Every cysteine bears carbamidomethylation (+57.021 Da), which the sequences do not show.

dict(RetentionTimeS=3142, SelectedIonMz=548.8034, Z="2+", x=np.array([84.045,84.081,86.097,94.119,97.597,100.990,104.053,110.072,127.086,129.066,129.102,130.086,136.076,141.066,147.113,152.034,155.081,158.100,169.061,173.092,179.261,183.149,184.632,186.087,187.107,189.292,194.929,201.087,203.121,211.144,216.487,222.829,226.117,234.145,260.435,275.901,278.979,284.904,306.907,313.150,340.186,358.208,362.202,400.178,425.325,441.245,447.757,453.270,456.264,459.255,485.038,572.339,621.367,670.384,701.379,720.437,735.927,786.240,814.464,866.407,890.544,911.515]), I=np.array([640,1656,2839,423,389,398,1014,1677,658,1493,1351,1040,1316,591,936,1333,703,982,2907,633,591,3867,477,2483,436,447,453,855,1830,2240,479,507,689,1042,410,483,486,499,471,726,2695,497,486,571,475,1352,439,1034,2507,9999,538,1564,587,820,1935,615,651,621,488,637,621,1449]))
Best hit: GQPLEIPGASK
Confidence: firm
Elemental formula: C48H81N13O16 | Precursor error: -0.2 ppm | Intensity explained: 67% | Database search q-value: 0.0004 | Organism: Sparus aurata | Precursor neutral mass: 1095.592 Da | Residues whose order the peaks leave open: G1-Q2, G8-A9
Labelled peaks: 459.255 y5, 183.149 int PL-CO, 169.061 b2-NH3, 86.097 immonium L/I, 340.186 int PLE, 456.264 y9 2+, 186.087 b2, 211.144 int PL, 701.379 y7, 84.081 immonium K-NH3, 572.339 y6, 129.066 int GA, 911.515 y9, 441.245 y5-H2O, 129.102 y1-H2O, 234.145 y2, 130.086 y1-NH3, 453.270 int PLEI, 147.113 y1, 313.150 int PGAS, 155.081 int PG, 226.117 int QP, 127.086 int PG-CO, 84.045 immonium E-H2O, 814.464 y8, 362.202 y4

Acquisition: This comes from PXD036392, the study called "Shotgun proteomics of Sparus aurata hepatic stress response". Sample organism: Sparus aurata. Protease used: trypsin. Spectrometer: Q Exactive.